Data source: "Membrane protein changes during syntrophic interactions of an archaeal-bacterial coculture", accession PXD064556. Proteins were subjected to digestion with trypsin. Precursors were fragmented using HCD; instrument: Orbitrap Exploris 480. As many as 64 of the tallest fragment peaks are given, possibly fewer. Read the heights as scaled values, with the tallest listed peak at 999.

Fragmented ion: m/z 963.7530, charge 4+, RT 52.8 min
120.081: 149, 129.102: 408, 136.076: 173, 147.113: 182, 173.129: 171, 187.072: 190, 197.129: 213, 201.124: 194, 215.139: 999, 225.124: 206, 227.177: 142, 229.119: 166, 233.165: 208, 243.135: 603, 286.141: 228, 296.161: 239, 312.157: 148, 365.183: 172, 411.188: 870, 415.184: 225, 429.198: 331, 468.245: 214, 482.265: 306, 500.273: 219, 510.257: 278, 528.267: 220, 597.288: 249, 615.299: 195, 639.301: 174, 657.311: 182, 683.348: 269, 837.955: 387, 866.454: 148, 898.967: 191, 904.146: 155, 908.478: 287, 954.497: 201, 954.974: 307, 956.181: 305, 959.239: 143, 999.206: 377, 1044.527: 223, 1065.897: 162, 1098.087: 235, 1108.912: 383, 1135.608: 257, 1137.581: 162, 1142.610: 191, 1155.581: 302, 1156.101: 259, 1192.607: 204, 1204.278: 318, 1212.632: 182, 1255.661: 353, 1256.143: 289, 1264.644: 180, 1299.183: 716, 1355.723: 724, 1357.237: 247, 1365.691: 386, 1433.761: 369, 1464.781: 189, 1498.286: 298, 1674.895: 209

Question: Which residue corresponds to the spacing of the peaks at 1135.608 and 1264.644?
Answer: Gap of 129.036 observed, consistent with residue mass 129.043 for glutamate (E).

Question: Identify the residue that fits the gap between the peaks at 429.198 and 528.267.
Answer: The gap amounts to 99.069; the matching residue is valine (V) at residue mass 99.068.

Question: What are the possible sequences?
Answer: ELADVESIEGVISSLDGTKYAPIVTENLEEFEKVK [99%]

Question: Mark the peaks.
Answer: 120.081 (immonium F) | 129.102 (y(1)-H2O) | 136.076 (immonium Y) | 147.113 (y(1)) | 173.129 (int(SI-CO)) | 187.072 (int(AD)) | 201.124 (int(SI)) | 215.139 (a(2)) | 225.124 (b(2)-H2O) | 229.119 (int(VE)) | 243.135 (b(2)) | 286.141 (int(ADV)) | 296.161 (b(3)-H2O) | 411.188 (b(4)-H2O) | 415.184 (int(ADVE)) | 429.198 (b(4)) | 500.273 (a(5)) | 510.257 (b(5)-H2O) | 528.267 (b(5)) | 639.301 (b(6)-H2O) | 657.311 (b(6)) | 683.348 (y(11) 2+) | 837.955 (y(14) 2+) | 866.454 (y(23) 3+) | 904.146 (y(24) 3+) | 908.478 (y(7)) | 956.181 (y(26) 3+) | 959.239 (precursor-H2O 4+) | 999.206 (y(27) 3+) | 1065.897 (y(29) 3+) | 1098.087 (y(19) 2+) | 1108.912 (y(30) 3+) | 1135.608 (y(9)) | 1255.661 (b(12)) | 1264.644 (y(10)) | 1299.183 (y(23) 2+) | 1355.723 (y(24) 2+) | 1365.691 (y(11)) | 1433.761 (y(26) 2+) | 1464.781 (y(12)) | 1498.286 (y(27) 2+) | 1674.895 (y(14))

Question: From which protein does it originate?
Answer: A-type ATP synthase subunit C (atpC, Q6LYE9, Methanococcus maripaludis), residues 290 to 324.

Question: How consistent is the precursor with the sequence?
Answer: The theoretical value, m/z 963.7477, yields a relative error of +5.5 ppm.

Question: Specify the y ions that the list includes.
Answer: y1, y7, y9, y10, y11, y12, y14, y19, y23, y24, y26, y27, y29 and y30.